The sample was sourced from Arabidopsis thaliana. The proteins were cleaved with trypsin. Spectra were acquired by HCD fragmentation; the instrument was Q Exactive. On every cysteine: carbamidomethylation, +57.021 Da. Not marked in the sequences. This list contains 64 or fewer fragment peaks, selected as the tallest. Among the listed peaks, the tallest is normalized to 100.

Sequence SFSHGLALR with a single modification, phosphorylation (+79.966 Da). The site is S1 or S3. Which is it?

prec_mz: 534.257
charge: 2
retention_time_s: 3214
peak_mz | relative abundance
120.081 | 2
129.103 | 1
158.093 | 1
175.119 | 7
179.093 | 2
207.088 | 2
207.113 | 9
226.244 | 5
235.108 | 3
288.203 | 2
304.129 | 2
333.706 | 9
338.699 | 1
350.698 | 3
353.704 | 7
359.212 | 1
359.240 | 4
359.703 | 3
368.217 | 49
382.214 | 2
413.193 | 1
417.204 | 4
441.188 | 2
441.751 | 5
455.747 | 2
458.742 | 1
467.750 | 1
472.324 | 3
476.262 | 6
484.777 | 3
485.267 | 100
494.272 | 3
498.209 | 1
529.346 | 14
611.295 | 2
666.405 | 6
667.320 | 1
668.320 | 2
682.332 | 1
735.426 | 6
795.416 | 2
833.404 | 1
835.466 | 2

S3 bears the modification, and the peptide is SFS[Phospho]HGLALR. A modification at S3 accounts for b2 at 235.108, y7^2+ at 417.204 and y7 at 833.404, whereas one at S1 does not.

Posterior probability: 0.99
Fragment annotation: {"parent-H3PO4^2+": 485.27, "y7-H3PO4^2+": 368.22, "y5": 529.35, "y6^2+": 333.71, "a2": 207.11, "y1": 175.12, "y7-H3PO4": 735.43, "y6": 666.41, "y8-H3PO4^2+": 441.75, "y7^2+": 417.20, "y3": 359.24, "y4": 472.32, "b2": 235.11, "b3-H3PO4": 304.13, "b4-H3PO4": 441.19, "y2": 288.20, "b8-H3PO4": 795.42, "imm F": 120.08, "b6-H3PO4": 611.30, "y7": 833.40, "y1-NH3": 158.09, "b7-H3PO4": 682.33, "b5-H3PO4": 498.21}